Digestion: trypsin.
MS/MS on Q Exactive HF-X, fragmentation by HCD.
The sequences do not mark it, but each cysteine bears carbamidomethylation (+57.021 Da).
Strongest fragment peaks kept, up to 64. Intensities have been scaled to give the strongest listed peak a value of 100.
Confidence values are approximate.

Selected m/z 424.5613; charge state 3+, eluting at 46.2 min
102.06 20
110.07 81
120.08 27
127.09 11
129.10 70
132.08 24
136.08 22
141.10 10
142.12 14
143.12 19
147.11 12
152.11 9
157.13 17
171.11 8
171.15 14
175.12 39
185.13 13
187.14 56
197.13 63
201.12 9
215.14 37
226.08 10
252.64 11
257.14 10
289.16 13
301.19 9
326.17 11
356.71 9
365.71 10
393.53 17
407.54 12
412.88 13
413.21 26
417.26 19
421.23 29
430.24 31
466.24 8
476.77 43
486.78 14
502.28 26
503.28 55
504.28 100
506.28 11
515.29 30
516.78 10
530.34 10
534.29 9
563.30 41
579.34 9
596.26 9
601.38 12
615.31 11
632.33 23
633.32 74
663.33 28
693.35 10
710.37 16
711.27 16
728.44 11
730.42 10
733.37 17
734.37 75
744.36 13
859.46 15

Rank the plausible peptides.
NQGIEEALKNR (confident)

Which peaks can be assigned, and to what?
y(1) (175.12) | y(2) (289.16) | y(3) (417.26) | y(4) (530.34) | y(5) (601.38) | y(5)^2 (301.19) | y(6) (730.42) | y(6)^2 (365.71) | y(7) (859.46) | y(7)^2 (430.24) | y(8)^2 (486.78) | y(9)^2 (515.29) | b(4) (413.21) | y(6)-18^2 (356.71) | y(7)-18^2 (421.23) | b(2)-17 (226.08) | immonium E (102.06)

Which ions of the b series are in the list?
b4.

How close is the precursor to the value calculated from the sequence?
The computed m/z is 424.5616; the error is therefore -0.7 ppm.

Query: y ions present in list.
y1, y2, y3, y4, y5, y6, y7, y8 and y9.